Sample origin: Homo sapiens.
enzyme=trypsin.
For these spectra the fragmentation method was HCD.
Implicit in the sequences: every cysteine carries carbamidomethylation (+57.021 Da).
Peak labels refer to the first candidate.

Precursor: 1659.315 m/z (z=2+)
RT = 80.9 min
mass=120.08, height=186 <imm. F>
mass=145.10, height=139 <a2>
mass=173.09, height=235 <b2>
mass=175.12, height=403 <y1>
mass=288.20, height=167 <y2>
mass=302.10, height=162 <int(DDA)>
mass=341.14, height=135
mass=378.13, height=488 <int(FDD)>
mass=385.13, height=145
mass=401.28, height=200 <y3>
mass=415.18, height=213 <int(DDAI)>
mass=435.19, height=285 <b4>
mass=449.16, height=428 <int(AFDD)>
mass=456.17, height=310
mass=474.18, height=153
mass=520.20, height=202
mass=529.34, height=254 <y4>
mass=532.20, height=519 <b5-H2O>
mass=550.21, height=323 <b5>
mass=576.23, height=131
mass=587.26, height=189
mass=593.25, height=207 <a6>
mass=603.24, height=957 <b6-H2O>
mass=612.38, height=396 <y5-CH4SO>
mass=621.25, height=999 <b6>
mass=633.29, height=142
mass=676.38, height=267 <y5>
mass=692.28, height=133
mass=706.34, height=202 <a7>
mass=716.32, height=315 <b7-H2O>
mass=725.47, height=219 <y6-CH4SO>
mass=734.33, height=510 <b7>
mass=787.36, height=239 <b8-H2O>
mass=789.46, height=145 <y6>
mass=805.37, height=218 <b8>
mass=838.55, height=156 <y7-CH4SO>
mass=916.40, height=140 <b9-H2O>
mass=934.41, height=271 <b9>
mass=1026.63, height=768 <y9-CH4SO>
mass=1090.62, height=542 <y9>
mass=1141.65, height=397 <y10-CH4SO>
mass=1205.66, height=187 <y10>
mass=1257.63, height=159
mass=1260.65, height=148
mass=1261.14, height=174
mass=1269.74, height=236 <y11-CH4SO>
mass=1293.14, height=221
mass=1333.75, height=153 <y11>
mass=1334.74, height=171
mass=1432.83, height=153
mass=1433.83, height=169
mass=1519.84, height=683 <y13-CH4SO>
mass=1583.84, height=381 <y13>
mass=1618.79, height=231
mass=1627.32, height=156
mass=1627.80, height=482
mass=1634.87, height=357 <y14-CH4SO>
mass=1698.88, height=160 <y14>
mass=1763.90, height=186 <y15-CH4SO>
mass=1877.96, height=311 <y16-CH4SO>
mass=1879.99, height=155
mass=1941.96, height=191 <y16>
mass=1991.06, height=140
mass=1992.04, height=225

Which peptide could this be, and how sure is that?
TAFDDAIAELDTLNEDSYKDSTLIM(ox)QLLR - 99%

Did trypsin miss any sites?
Yes, 1; the enzyme did not cut after K19.

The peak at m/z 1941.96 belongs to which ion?
m/z 1941.96 is identified as y16, representing the last 16 residues (NEDSYKDSTLIMQLLR), charge 1+.